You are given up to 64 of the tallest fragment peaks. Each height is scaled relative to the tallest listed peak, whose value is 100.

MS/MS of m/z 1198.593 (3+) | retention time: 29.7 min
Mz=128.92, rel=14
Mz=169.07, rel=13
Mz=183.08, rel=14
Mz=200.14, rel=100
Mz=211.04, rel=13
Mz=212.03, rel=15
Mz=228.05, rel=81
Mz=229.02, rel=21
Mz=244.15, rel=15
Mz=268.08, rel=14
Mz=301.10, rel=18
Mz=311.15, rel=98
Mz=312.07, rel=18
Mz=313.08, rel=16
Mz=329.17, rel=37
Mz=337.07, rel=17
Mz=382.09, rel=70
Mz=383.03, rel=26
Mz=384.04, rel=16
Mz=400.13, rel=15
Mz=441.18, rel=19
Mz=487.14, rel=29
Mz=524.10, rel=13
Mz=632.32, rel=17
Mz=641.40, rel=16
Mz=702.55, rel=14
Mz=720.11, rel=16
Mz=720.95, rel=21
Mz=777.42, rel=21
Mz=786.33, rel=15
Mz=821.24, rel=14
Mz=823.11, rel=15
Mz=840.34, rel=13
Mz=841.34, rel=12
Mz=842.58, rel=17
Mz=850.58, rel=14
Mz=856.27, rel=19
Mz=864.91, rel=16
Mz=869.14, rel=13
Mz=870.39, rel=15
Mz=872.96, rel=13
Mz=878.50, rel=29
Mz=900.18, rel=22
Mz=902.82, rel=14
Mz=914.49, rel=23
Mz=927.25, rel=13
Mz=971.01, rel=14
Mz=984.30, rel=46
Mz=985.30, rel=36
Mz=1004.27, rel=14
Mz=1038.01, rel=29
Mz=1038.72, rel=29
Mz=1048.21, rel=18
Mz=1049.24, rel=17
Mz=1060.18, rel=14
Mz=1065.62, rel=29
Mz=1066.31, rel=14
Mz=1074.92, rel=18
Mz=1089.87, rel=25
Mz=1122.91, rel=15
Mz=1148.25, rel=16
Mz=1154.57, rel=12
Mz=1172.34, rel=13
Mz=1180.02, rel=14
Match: NLTAPNTQSQEDFPHFAAGGAPVASTPITSVWGPK (99%)
Modified residues: none
Theoretical neutral mass: 3592.7587 Da
Neutral mass: 3592.757 Da
Stretches of unproven order: N1-L2, P5-Q8, Q10-D12, P14-F16, A17-T26, P27-T29, S30-V31, P34-K35
Identified fragments: 200.14 = a2; 211.04 = b2-NH3; 228.05 = b2; 244.15 = y2; 301.10 = y3; 311.15 = b3-H2O; 329.17 = b3; 337.07 = y6²⁺; 382.09 = b4-H2O; 383.03 = b4-H2O iso1; 400.13 = b4; 487.14 = y4; 840.34 = b8; 870.39 = y8-NH3; 914.49 = b16²⁺; 927.25 = b9; 984.30 = y9; 985.30 = y9 iso1; 1065.62 = y31³⁺ or y22-H2O²⁺; 1074.92 = y22²⁺; 1148.25 = y23²⁺

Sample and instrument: Organisms in this study: Drosophila melanogaster and Homo sapiens. Recorded for this sample: strain: S2. Peptides were produced with trypsin as the protease. The data come from Orbitrap Fusion. Fragment masses are of low resolution, good to about 0.5 m/z.